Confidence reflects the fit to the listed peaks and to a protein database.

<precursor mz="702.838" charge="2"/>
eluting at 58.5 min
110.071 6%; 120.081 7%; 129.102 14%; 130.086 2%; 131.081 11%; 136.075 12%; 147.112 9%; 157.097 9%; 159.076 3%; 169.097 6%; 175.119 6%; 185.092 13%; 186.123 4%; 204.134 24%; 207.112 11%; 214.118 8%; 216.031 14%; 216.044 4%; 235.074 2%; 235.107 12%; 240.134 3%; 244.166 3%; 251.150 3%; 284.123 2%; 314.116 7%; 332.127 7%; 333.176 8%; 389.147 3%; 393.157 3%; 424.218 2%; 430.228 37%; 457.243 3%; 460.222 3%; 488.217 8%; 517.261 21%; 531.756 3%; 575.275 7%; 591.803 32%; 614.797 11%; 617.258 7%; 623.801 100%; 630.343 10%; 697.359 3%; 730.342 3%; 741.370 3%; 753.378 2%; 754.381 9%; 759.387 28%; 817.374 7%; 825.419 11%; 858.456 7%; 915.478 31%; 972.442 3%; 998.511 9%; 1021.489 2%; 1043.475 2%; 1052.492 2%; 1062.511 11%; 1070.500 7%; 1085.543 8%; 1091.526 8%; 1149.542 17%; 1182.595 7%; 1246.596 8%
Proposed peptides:
* SAPSM(+15.99)GVELSPEGK - high
Modified residues: oxidation on M5 | Calculated mass: 1403.6602 Da | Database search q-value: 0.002 | Neutral mass: 1403.661 Da | Cleavage: one end was not made by the enzyme
Fragment annotation:
110.071 6% (none); 120.081 7% (none); 129.102 14% (y1-18); 130.086 2% (y1-17); 131.081 11% (a2); 136.075 12% (none); 147.112 9% (y1); 157.097 9% (int(GV)); 159.076 3% (b2); 169.097 6% (int(AP)); 175.119 6% (none); 185.092 13% (int(PS)); 186.123 4% (y2-18); 204.134 24% (y2); 207.112 11% (none); 214.118 8% (none); 216.031 14% (none); 216.044 4% (none); 235.074 2% (int(SM(+15.99))); 235.107 12% (none); 240.134 3% (none); 244.166 3% (none); 251.150 3% (none); 284.123 2% (int(PEG)); 314.116 7% (int(PSM(+15.99)-18)); 332.127 7% (int(PSM(+15.99))); 333.176 8% (y3); 389.147 3% (int(PSM(+15.99)G)); 393.157 3% (none); 424.218 2% (none); 430.228 37% (y4); 457.243 3% (none); 460.222 3% (none); 488.217 8% (int(PSM(+15.99)GV)); 517.261 21% (y5); 531.756 3% (y10^2); 575.275 7% (y11^2); 591.803 32% (y12-64^2); 614.797 11% (y12-18^2); 617.258 7% (int(PSM(+15.99)GVE)); 623.801 100% (y12^2); 630.343 10% (y6); 697.359 3% (none); 730.342 3% (none); 741.370 3% (y7-18); 753.378 2% (none); 754.381 9% (none); 759.387 28% (y7); 817.374 7% (none); 825.419 11% (none); 858.456 7% (y8); 915.478 31% (y9); 972.442 3% (none); 998.511 9% (y10-64); 1021.489 2% (none); 1043.475 2% (none); 1052.492 2% (none); 1062.511 11% (y10); 1070.500 7% (none); 1085.543 8% (y11-64); 1091.526 8% (none); 1149.542 17% (y11); 1182.595 7% (y12-64); 1246.596 8% (y12)

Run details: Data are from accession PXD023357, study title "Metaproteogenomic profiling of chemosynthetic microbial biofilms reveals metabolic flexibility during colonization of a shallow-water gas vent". Sample conditions: organism: microbial mat metagenome (Epsilon- and Gammaproteobacteria); material: filamentous microbial biofilm; setting: shallow-water marine gas vent, about 3 m depth; extract: total protein, Laemmli buffer and urea, in-gel trypsin digest; method: label-free nanoLC-MS/MS, C18, Q Exactive HF, data-dependent acquisition. Peptides were generated by digestion with trypsin.